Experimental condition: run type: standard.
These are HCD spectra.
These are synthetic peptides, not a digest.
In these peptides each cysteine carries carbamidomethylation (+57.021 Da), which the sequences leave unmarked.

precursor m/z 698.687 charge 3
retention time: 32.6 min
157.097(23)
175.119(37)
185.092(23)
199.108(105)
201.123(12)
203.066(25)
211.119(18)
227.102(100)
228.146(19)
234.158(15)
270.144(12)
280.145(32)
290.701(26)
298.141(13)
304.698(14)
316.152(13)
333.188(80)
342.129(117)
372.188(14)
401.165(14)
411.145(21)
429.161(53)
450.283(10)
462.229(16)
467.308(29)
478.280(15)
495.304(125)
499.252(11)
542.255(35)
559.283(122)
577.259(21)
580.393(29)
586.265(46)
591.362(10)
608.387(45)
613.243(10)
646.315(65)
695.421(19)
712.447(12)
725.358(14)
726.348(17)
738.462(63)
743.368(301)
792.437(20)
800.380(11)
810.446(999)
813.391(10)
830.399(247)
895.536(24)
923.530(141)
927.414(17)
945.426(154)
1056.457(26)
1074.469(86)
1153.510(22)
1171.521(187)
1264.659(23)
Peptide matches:
  ARGPIISDIPEDSPSPEGTR 99%
Modified residues: none | Chemical formula: C88H144N26O33 | Calculated monoisotopic mass: 2093.0389 Da | Explained intensity: 95% | Precursor neutral mass: 2093.039 Da | Residues whose order the peaks leave open: A1-R2, G3-I5, G18-T19
Fragment assignments: 810.446 [b8] | 743.368 [y7] | 830.399 [y8] | 1171.521 [y11] | 945.426 [y9] | 923.530 [b9] | 495.304 [b5] | 559.283 [y5] | 342.129 [int(PED)] | 199.108 [int(PE-CO)] | 227.102 [int(PE)] | 1074.469 [y10] | 333.188 [y3] | 646.315 [y6] | 429.161 [int(PEDS)] | 586.265 [y11^2] | 608.387 [b6] | 175.119 [y1] | 542.255 [y5-NH3] | 280.145 [y5^2] | 467.308 [a5] | 580.393 [a6] | 1056.457 [y10-H2O] | 203.066 [int(SD)] | 895.536 [a9] | 185.092 [int(SP)] | 1264.659 [b12] | 157.097 [int(SP-CO)] | 1153.510 [y11-H2O] | 577.259 [y11-H2O^2] | 792.437 [b8-H2O] | 228.146 [b2] | 695.421 [b7] | 211.119 [b2-NH3] | 726.348 [y7-NH3] | 927.414 [y9-H2O] | 462.229 [y4] | 478.280 [b5-NH3] | 304.698 [b6^2] | 725.358 [y7-H2O] | 372.188 [y7^2] | 316.152 [int(ISD)] | 298.141 [int(ISD-H2O)] | 201.123 [int(IS)] | 800.380 [y15^2] | 591.362 [b6-NH3] | 613.243 [int(PEDSPS)]